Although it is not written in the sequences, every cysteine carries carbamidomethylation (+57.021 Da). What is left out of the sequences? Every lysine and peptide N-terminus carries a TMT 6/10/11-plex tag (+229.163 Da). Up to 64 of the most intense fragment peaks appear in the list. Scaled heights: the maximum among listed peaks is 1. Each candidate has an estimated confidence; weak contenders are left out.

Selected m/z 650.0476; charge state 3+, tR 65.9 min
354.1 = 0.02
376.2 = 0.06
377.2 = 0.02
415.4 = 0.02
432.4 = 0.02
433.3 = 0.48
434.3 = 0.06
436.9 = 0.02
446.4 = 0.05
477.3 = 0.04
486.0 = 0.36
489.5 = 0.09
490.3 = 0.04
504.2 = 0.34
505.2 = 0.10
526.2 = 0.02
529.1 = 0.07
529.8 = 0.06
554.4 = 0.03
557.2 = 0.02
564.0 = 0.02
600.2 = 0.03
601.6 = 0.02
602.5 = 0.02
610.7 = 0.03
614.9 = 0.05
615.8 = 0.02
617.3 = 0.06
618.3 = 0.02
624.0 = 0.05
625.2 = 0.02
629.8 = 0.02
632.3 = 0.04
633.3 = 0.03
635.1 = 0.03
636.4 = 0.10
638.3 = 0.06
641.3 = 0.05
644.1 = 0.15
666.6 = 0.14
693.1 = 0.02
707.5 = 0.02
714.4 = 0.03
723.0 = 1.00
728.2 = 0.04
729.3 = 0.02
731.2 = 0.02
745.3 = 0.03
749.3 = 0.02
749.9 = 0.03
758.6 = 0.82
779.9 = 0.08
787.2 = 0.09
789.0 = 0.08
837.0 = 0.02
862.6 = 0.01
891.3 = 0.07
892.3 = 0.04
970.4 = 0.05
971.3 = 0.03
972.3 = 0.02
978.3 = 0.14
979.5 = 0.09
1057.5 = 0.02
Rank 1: SVLAQYSPQQLAGK
Est. probability: 0.99
PTMs: only the fixed ones; Formula: C82[13C]8H148N20[15N]2O25; Mass error: +0.8 ppm; Backbone bonds with an ion: 8 of 13; Protein match: Hydroxymethylglutaryl-CoA synthase, cytoplasmic (Hmgcs1, Q8JZK9); Position in protein: 355-368; Peptide ends: one end was not made by the enzyme; Order not shown by the fragments: S1-Q5, P8-Q9
Peak assignments: 376.2 y1, 433.3 y2, 504.2 y3, 617.3 y4, 745.3 y5, 970.4 y7, 486.0 y7++, 610.7 y9++, 891.3 b6, 978.3 b7, 489.5 b7++, 666.6 b10++, 723.0 b11++, 758.6 b12++, 787.2 b13++, 644.1 p-H2O+++, 377.2 y1 isotope, 434.3 y2 isotope, 505.2 y3 isotope, 618.3 y4 isotope, 892.3 b6 isotope, 971.3 y7 isotope, 979.5 b7 isotope

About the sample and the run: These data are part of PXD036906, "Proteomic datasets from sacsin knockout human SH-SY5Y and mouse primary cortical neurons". The sample was prepared from Mus musculus. Enzyme used for proteolysis: trypsin. The fragments were produced by CID. Fragment masses are of low resolution, good to about 0.5 m/z.